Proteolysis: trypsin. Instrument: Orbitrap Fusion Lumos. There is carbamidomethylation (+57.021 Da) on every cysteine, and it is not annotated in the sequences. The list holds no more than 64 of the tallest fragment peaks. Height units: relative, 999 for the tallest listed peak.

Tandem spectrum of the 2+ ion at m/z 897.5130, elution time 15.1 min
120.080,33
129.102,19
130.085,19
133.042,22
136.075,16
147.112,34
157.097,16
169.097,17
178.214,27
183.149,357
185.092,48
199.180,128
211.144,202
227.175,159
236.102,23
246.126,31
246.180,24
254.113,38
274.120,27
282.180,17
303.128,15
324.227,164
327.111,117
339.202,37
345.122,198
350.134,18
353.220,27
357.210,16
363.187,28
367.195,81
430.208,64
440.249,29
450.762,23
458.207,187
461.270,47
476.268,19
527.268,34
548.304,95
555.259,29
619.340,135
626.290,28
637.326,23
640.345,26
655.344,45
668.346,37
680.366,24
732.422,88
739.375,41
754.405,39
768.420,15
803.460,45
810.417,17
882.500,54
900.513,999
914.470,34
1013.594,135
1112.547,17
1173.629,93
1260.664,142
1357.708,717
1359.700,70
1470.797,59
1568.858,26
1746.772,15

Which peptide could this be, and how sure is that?
LLPLPSCLPALASSQVK
ID confidence: almost certain, 99%

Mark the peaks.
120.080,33 ?
129.102,19 y(1)-H2O
130.085,19 y(1)-NH3
133.042,22 immonium C(cam)
136.075,16 ?
147.112,34 y(1)
157.097,16 internal PS-CO
169.097,17 internal PA
178.214,27 ?
183.149,357 internal LP-CO
185.092,48 internal PS
199.180,128 a(2)
211.144,202 internal LP
227.175,159 b(2)
236.102,23 ?
246.126,31 internal CL-CO
246.180,24 y(2)
254.113,38 ?
274.120,27 internal CL
282.180,17 internal LPA
303.128,15 internal SSQ
324.227,164 b(3)
327.111,117 internal PSC-H2O
339.202,37 ?
345.122,198 internal PSC
350.134,18 ?
353.220,27 internal PALA
357.210,16 y(3)-NH3
363.187,28 ?
367.195,81 ?
430.208,64 ?
440.249,29 internal PALAS
450.762,23 y(9)++
458.207,187 internal LPSC
461.270,47 y(4)
476.268,19 ?
527.268,34 ?
548.304,95 y(5)
555.259,29 internal PLPSC
619.340,135 y(6)
626.290,28 ?
637.326,23 ?
640.345,26 ?
655.344,45 ?
668.346,37 internal PLPSCL
680.366,24 ?
732.422,88 y(7)
739.375,41 ?
754.405,39 ?
768.420,15 ?
803.460,45 y(8)
810.417,17 ?
882.500,54 y(9)-H2O
900.513,999 y(9)
914.470,34 ?
1013.594,135 y(10)
1112.547,17 ?
1173.629,93 y(11)
1260.664,142 y(12)
1357.708,717 y(13)
1359.700,70 ?
1470.797,59 y(14)
1568.858,26 ?
1746.772,15 ?